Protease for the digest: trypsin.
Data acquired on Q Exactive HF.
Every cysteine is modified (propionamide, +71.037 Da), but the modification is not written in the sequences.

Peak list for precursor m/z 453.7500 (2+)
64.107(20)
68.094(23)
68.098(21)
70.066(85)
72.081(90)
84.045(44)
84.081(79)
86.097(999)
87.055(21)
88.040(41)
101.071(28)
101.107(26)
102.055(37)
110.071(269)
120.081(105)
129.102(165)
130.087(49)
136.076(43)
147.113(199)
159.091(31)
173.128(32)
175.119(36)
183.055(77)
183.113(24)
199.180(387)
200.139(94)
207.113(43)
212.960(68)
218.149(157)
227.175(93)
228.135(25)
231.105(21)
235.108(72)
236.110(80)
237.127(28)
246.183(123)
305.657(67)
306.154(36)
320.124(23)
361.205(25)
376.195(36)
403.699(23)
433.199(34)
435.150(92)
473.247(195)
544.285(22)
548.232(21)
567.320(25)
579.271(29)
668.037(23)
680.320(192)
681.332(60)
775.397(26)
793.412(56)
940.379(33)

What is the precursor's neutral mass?
First m/z − 1.00728, then × 2: 905.485 Da.

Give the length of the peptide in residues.
The peptide is 7 residues long.

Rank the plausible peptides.
LLTW[Dioxidation]DVK, probability 90%

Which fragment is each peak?
y1 = 147.113; y2 = 246.183; y3 = 361.205; y4 = 579.271; y5 = 680.320; y6 = 793.412; b2 = 227.175; y1-H2O = 129.102; y1-NH3 = 130.087; y6-H2O = 775.397; a2 = 199.180; internal-TW[Dioxidation] = 320.124; internal-TW[Dioxidation]D = 435.150; internal-LTW[Dioxidation]D = 548.232; immonium V = 72.081; immonium K-NH3 = 84.081; immonium L/I = 86.097; immonium D = 88.040; immonium K = 101.107; immonium W = 159.091

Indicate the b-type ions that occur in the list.
b2.

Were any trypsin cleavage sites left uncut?
Zero.

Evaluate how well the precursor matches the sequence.
Calculation gives m/z 453.7502, hence an error of -0.4 ppm.

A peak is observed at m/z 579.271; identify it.
Identity of m/z 579.271: y4 - the last 4 residues (WDVK), charge 1+.